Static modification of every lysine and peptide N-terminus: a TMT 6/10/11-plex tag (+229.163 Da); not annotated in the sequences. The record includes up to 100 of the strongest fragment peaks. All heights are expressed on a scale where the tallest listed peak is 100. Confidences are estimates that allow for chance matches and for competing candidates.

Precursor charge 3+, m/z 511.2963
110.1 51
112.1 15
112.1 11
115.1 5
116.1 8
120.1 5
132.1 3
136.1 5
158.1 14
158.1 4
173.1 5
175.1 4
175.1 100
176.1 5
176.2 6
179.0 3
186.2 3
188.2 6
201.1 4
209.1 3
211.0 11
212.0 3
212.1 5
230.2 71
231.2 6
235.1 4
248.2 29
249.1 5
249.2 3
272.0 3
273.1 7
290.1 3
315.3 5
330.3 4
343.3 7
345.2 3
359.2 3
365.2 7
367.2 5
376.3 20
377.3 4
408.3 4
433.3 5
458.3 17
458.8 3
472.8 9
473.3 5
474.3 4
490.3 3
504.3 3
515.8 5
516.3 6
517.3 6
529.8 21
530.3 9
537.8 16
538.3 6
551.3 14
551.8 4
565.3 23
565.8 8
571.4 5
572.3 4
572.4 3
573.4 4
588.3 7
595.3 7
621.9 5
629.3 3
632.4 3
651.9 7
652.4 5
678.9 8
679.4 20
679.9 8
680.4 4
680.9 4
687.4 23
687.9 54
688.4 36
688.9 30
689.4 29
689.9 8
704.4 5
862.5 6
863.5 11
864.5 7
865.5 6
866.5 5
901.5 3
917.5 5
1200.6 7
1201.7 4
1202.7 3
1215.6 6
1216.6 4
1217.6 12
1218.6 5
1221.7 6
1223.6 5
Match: LDKENAIDR
Confidence in the match: highly likely
Mass error: -6.6 ppm
Peak annotations: y1 at 175.1 | y2 at 290.1 | y5 at 588.3 | y7^2 at 537.8 | y8^2 at 595.3 | b1 at 343.3 | b2 at 458.3 | b4^2 at 472.8 | b5^2 at 529.8 | b6^2 at 565.3 | b8^2 at 679.4 | y1-NH3 at 158.1 | a1 at 315.3

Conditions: The sample analysed here came from Equus caballus. The study asks which molecular changes drive myofibrillar myopathy (MFM) in Warmblood horses. Gluteus medius biopsies from 5 MFM and 4 control Warmblood horses were profiled by TMT10 quantitative proteomics alongside a separate mRNA-seq dataset. The sample: strain: Warmblood; material: gluteus medius muscle; mixed groups: myofibrillar myopathy and control horses in one TMT10 set; extract: RIPA buffer protein extract, tryptic peptides. Protease used: trypsin. The instrument in this experiment was Q Exactive HF. Expect fragment mass errors of up to 0.5 m/z.